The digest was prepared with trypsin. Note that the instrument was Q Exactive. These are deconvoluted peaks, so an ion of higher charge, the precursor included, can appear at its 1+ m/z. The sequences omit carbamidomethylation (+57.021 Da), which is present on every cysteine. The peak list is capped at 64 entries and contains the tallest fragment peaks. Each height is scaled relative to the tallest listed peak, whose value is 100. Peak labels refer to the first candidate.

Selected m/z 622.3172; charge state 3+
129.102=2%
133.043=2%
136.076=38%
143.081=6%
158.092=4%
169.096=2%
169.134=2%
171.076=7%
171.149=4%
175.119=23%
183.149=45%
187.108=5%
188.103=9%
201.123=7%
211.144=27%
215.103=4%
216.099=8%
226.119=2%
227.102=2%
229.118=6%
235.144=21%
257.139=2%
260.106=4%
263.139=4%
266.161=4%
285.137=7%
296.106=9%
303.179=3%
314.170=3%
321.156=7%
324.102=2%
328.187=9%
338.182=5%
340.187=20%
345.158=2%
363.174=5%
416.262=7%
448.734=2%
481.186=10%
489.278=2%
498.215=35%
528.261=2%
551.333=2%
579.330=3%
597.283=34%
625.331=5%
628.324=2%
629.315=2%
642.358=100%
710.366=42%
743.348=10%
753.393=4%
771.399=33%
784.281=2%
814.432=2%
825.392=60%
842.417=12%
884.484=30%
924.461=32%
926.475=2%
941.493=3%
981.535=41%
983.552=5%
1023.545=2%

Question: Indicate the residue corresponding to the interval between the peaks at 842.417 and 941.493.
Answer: The distance between the peaks is 99.076, which fits the residue mass of valine (V), 99.068.

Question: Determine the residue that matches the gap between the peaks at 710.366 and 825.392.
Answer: A difference of 115.026 is observed; it matches aspartate (D), residue mass 115.027.

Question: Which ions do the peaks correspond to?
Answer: 175.12: y1, 338.18: y2, 498.22: y3, 597.28: y4, 710.37: y5, 825.39: y6, 924.46: y7, 216.10: b2, 628.32: b5, 743.35: b6, 842.42: b7, 941.49: b8, 158.09: y1-NH3, 321.16: y2-NH3, 481.19: y3-NH3, 345.16: b3-H2O, 363.17: b6-H2O^2, 188.10: a2, 187.11: internal-DV-CO, 201.12: internal-DL-CO, 215.10: internal-DV, 229.12: internal-DL, 257.14: internal-FH-CO, 260.11: internal-VC, 266.16: internal-HK, 285.14: internal-FH, 296.11: internal-CY-CO, 314.17: internal-DVV, 324.10: internal-CY, 328.19: internal-VDL, 528.26: internal-FHKD, 133.04: imm. C(cam), 136.08: imm. Y

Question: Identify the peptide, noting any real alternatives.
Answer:
  NTFHKDVVVDLVCYR (0.99)

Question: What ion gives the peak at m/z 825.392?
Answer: Assignment for m/z 825.392: y6, i.e. the last 6 residues (DLVCYR), charge 1+.